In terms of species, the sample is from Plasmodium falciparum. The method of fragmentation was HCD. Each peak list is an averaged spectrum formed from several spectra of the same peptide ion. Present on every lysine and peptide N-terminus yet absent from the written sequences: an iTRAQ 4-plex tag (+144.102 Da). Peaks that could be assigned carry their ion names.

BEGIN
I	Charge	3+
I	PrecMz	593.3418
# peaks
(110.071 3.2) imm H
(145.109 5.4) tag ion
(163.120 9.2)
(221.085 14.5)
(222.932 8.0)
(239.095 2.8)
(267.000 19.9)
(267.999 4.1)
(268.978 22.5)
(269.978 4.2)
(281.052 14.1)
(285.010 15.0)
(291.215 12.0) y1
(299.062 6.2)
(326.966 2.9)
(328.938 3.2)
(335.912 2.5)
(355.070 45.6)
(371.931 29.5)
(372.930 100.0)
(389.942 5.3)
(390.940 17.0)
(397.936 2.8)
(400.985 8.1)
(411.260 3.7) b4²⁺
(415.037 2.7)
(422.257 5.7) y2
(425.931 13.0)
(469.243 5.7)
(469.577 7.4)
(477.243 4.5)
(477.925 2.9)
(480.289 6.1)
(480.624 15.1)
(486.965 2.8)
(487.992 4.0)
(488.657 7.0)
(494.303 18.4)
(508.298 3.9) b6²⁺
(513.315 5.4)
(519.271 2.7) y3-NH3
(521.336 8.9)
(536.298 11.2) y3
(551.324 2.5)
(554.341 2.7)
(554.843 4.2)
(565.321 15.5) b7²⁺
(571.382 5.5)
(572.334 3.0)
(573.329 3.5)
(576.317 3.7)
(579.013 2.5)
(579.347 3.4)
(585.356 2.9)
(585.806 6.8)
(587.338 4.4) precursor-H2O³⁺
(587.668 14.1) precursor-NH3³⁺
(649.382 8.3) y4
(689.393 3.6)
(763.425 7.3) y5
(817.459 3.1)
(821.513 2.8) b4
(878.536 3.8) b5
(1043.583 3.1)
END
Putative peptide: KIYQGHNINMK
Match confidence: high
Also possible: -
Modified residues: only the fixed ones
Calculated monoisotopic mass: 1777.0034 Da
Explained intensity: 17%
Stretches of unproven order: K1-Q4